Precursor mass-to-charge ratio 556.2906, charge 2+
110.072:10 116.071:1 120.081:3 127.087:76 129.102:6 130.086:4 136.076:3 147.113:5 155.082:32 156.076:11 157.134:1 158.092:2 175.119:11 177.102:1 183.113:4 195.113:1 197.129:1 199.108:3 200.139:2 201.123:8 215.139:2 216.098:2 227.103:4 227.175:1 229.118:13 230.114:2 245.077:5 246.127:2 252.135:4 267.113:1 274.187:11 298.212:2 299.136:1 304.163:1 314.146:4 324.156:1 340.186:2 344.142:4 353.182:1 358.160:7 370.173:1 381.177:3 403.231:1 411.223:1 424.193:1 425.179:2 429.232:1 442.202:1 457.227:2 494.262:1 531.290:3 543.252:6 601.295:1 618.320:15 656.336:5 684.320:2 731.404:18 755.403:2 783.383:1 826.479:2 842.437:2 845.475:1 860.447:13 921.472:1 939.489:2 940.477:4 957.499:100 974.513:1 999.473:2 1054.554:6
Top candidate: GPPELSQEVR
Posterior probability: 0.99
Next best: none
Monoisotopic mass: 1110.5669 Da; Residues the ladder does not order: none
Explained peaks: 127.087 a2; 155.082 b2; 158.092 y1-NH3; 175.119 y1; 183.113 int(LS-H2O); 195.113 int(PP); 199.108 int(PE-CO); 201.123 int(LS); 216.098 int(SQ); 227.103 int(PE); 229.118 int(EV); 252.135 b3; 274.187 y2; 324.156 int(PPE); 340.186 int(PEL); 353.182 a4; 381.177 b4; 403.231 y3; 494.262 b5; 531.290 y4; 601.295 y5-NH3; 618.320 y5; 684.320 int(PELSQE); 731.404 y6; 842.437 y7-H2O; 860.447 y7; 939.489 y8-H2O; 940.477 y8-NH3; 957.499 y8; 1054.554 y9

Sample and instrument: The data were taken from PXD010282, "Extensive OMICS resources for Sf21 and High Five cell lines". The study's record names Spodoptera frugiperda and Trichoplusia ni. Recorded for this sample: strain: Sf21; material: cells; extract: tryptic peptides, high pH reversed-phase prefractionated; method: MaxQuant Andromeda peak list, HCD FTMS. The proteins had been digested by trypsin. The software merged each recognised isotope cluster into one peak at charge 1.